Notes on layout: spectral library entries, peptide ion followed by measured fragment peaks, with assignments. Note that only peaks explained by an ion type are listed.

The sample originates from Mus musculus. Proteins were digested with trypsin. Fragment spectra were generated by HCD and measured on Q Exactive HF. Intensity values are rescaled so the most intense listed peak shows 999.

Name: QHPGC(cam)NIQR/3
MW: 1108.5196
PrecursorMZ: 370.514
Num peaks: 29
101.071 100 a(1)+
110.071 355 imm. H
112.087 100 imm. R-NH3
133.043 265 imm. C(cam)
155.081 181 PG internal
157.108 68 y(1)-H2O+
158.092 86 y(1)-NH3+
175.119 770 y(1)+
248.114 497 b(2)-H2O+
249.098 936 b(2)-NH3+
266.124 217 b(2)+
275.080 67 C(cam)N internal
285.166 76 y(2)-H2O+
286.150 539 y(2)-NH3+
303.177 999 y(2)+
315.111 167 PGC(cam) internal
346.149 60 b(3)-NH3+
402.186 62 b(4)-H2O+
403.171 260 b(4)-NH3+
416.263 279 y(3)+
420.199 202 b(4)+
429.154 252 PGC(cam)N internal
513.279 168 y(4)-NH3+
530.304 177 y(4)+
677.244 100 b(6)-NH3+
730.326 118 y(6)-NH3+
747.353 69 y(6)+
827.379 147 y(7)-NH3+
844.402 63 y(7)+
Confidence: 99%

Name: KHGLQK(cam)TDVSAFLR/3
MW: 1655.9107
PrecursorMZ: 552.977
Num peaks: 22
101.071 211 imm. Q
110.071 999 imm. H
112.087 85 imm. R-NH3
120.081 396 imm. F
158.092 152 y(1)-NH3+
175.119 848 y(1)+
249.134 96 b(2)-NH3+
266.161 143 b(2)+
271.176 143 y(2)-NH3+
435.271 148 y(3)+
483.259 90 b(8)++
489.283 118 y(4)-NH3+
506.308 208 y(4)+
510.279 85 y(13)+++
547.303 98 y(9)++
593.340 759 y(5)+
692.409 500 y(6)+
764.920 108 y(13)++
790.410 100 y(7)-NH3+
807.438 447 y(7)+
908.484 535 y(8)+
1093.601 152 y(9)+
Confidence: 90%